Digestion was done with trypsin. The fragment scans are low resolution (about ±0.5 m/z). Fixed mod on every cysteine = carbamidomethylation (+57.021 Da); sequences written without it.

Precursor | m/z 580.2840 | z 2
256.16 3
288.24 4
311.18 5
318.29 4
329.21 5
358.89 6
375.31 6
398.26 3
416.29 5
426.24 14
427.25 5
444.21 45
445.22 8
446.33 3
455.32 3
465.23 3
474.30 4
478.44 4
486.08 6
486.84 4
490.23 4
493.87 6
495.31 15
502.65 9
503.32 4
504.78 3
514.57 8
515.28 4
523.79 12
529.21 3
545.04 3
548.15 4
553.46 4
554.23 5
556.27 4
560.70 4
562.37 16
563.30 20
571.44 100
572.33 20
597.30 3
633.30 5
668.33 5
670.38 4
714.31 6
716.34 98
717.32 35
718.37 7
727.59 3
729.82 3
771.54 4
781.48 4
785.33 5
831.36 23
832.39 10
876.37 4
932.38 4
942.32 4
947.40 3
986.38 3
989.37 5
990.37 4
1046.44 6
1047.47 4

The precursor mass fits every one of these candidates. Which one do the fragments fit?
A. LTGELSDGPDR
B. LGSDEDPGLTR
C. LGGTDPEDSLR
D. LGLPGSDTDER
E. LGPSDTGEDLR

C, namely LGGTDPEDSLR.

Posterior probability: 0.99
Fragment annotation: 288.24 [y2 +LR]; 375.31 [y3 +S]; 490.23 [y4 +D]; 716.34 [y6 +PE]; 831.36 [y7 +D]; 932.38 [y8 +T]; 989.37 [y9 +G]; 495.31 [y9++]; 1046.44 [y10 +G]; 523.79 [y10++]; 329.21 [b4]; 444.21 [b5 +D]; 670.38 [b7 +PE]; 785.33 [b8 +D]; 311.18 [b4-H2O]; 426.24 [b5-H2O]; 571.44 [parent-H2O++]; 427.25 [b5-H2O 13C]; 445.22 [b5 13C]; 717.32 [y6 13C]; 832.39 [y7 13C]; 990.37 [y9 13C]; 1047.47 [y10 13C]